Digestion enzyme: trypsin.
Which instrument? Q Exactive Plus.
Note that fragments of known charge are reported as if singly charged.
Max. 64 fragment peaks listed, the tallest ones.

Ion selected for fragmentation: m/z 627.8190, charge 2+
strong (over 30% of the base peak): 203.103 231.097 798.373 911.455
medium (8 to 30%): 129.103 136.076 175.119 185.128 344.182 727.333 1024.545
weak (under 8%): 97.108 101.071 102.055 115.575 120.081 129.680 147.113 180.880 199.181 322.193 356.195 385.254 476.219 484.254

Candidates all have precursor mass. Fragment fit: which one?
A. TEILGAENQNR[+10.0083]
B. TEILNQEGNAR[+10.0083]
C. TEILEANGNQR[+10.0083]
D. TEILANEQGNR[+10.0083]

The answer is D, TEILANEQGNR[+10.0083]. Number of matched b and y ions: 6 for A, 6 for B, 7 for C and 9 for D.

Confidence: 99%
Peak identities: 185.128 (y1+), 356.195 (y3+), 484.254 (y4+), 727.333 (y6+), 798.373 (y7+), 911.455 (y8+), 1024.545 (y9+), 231.097 (b2+), 344.182 (b3+), 203.103 (a2+), 101.071 (Imm-Q), 102.055 (Imm-E)